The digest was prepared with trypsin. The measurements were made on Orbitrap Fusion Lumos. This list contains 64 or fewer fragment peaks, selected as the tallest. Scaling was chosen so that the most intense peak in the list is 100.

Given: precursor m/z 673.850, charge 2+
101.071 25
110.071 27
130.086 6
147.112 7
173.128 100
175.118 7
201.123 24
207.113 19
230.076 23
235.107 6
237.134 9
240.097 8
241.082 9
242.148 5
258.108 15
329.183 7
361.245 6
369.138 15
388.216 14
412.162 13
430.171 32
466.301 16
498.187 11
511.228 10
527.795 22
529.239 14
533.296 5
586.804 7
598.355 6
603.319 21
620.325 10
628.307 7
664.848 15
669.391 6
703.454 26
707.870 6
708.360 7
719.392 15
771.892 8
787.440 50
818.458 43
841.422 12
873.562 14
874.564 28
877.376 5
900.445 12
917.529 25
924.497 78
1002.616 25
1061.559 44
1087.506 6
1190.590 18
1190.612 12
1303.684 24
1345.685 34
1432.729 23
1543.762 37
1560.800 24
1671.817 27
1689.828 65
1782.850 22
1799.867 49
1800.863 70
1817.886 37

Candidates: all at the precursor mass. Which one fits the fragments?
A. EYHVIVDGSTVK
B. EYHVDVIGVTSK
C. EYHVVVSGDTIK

Chosen: C (EYHVVVSGDTIK).

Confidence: 99%
Fragment ions: 147.11 (y1 +K) | 361.25 (y3 +TI) | 533.30 (y5 +GD) | 620.33 (y6 +S) | 719.39 (y7 +V) | 818.46 (y8 +V) | 917.53 (y9 +V) | 527.80 (y10 2+ +H) | 430.17 (b3 +EYH) | 529.24 (b4 +V) | 628.31 (b5 +V) | 1087.51 (b10) | 130.09 (y1-NH3) | 412.16 (b3-H2O) | 511.23 (b4-H2O) | 664.85 (precursor-H2O 2+) | 110.07 (immonium H)